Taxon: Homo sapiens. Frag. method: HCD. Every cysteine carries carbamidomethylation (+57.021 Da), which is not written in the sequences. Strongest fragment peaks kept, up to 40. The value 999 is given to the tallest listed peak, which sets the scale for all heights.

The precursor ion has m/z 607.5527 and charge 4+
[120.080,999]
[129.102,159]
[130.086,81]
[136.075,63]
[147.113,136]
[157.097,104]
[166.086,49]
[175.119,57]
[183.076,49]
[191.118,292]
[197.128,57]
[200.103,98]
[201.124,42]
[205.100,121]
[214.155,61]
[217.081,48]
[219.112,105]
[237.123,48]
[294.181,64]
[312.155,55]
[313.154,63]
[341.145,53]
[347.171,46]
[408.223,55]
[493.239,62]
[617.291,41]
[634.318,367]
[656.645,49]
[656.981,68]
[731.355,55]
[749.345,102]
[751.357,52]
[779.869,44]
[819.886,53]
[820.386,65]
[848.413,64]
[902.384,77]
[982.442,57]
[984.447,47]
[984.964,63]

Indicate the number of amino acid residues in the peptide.
Residues: 20.

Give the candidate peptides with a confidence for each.
* FAKLSELHCDKLHVDPENFK: 0.90

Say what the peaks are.
y1 147.113 | y2 294.181 | y3 408.223 | y5 634.318 | y6 749.345 | y7 848.413 | y8 2+ 493.239 | y12 2+ 751.357 | y13 2+ 819.886 | y16 3+ 656.645 | b2 219.112 | y1-H2O 129.102 | y1-NH3 130.086 | y5-NH3 617.291 | a2 191.118 | internal LS 201.124 | internal SE 217.081 | internal VDP 312.155 | internal PEN 341.145 | imm. F 120.080 | y16 3+ isotope 656.981 | y13 2+ isotope 820.386

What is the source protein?
Hemoglobin subunit epsilon (HBE1, P02100), residues 86 to 105.

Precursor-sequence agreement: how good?
The calculated m/z equals 607.5586; accordingly, the error equals -9.7 ppm.

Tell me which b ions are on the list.
b2.

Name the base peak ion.
The peak at m/z 120.080 comes from imm. F, that is, the immonium ion of phenylalanine.